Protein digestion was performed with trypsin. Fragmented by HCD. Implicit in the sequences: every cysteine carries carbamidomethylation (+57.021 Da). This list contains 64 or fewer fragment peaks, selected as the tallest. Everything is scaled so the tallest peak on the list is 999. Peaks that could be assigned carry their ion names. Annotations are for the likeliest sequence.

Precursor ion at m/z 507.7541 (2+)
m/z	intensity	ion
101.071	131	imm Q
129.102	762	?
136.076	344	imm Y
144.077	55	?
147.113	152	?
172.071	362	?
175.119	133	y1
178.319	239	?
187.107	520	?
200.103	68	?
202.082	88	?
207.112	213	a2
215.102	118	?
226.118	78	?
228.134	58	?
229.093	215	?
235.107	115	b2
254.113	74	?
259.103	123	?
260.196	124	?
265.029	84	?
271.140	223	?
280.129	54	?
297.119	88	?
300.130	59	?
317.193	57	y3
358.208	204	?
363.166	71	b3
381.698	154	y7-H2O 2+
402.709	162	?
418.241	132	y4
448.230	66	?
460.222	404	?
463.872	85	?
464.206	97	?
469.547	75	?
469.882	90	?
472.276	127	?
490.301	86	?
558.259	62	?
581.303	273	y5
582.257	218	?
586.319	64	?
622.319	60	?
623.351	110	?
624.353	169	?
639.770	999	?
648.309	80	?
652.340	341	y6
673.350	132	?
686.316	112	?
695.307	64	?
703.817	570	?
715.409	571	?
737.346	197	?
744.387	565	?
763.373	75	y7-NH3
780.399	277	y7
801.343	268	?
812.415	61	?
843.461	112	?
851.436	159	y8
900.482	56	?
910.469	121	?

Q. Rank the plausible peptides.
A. YAQAYTAAR - confident, 99%
Likely interfering peptide: NGVASNPDLK, charge 2, m/z 507.76; its peaks: 147.113 = y1, 172.071 = b2, 260.196 = y2, 271.140 = b3, 472.276 = y4, 586.319 = y5, 673.350 = y6, 744.387 = y7, 843.461 = y8, 900.482 = y9